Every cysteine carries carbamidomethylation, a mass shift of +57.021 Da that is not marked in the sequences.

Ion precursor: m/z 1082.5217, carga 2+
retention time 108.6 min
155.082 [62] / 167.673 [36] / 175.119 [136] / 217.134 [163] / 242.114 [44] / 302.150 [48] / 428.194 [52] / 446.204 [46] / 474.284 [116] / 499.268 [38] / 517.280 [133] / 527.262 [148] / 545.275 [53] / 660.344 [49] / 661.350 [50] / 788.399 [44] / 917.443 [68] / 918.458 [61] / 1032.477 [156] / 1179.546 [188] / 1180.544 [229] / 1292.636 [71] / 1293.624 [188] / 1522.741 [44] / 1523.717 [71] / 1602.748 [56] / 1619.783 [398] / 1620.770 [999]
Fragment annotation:
y1 175.119
y3 474.284
y5 660.344
y6 788.399
y7 917.443
y8 1032.477
y9 1179.546
y10 1292.636
y12 1522.741
y13 1619.783
b6 545.275
y13-NH3 1602.748
b6-H2O 527.262
a6 517.280
int. GP 155.082
int. SGP 242.114
int. GPF 302.150
y9 isotope 1180.544
Best candidate: VGSGPFPTELFDEQGEWLR 0.99
Modifications: none | Error: +0.7 ppm | Bond coverage: 10 of 18 | Protein: Adenylosuccinate synthase (NMQ05_00465, A0ACD4B5X1) | Measured neutral mass: 2163.029 Da

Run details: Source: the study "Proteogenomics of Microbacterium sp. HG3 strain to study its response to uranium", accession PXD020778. The origin of the sample is Microbacterium sp. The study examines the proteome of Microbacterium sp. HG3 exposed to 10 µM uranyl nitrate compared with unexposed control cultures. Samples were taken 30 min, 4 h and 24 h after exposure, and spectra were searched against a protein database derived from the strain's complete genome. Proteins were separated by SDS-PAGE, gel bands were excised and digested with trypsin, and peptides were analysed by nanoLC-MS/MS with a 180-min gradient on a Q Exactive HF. Conditions of this sample: strain: HG3. Cleaved with trypsin. Source instrument: Q Exactive HF.